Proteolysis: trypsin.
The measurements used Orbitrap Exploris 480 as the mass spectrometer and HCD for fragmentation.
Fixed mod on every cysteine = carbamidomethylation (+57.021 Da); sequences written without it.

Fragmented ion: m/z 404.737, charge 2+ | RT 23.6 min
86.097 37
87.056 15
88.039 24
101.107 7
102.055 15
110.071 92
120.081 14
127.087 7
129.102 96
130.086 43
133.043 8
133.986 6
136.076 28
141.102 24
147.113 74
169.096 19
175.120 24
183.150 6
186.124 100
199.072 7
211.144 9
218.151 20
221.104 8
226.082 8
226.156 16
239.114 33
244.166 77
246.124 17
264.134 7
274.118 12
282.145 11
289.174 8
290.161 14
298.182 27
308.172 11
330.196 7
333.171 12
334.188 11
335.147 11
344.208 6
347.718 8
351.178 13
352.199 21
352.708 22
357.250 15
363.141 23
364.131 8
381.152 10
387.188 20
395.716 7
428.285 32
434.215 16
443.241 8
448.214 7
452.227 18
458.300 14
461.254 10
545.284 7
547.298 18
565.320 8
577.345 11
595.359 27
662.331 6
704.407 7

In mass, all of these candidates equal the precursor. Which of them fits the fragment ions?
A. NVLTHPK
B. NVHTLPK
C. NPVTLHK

Candidate B. Matched b and y ions: 6 for A, 9 for B and 2 for C.

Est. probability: 0.99
Ions assigned: 86.10 [L/I immonium], 87.06 [a1], 101.11 [K immonium], 110.07 [H immonium], 129.10 [y1-H2O], 130.09 [y1-NH3], 147.11 [y1], 183.15 [int LP-CO], 186.12 [a2], 211.14 [int LP], 221.10 [int HT-H2O], 226.16 [y2-H2O], 239.11 [int HT], 244.17 [y2], 289.17 [y5-H2O++], 298.18 [y5++], 333.17 [b3-H2O], 334.19 [int HTL-H2O], 347.72 [y6++], 351.18 [b3], 352.20 [int HTL], 357.25 [y3], 434.22 [b4-H2O], 452.23 [b4], 458.30 [y4], 547.30 [b5-H2O], 577.35 [y5-H2O], 595.36 [y5]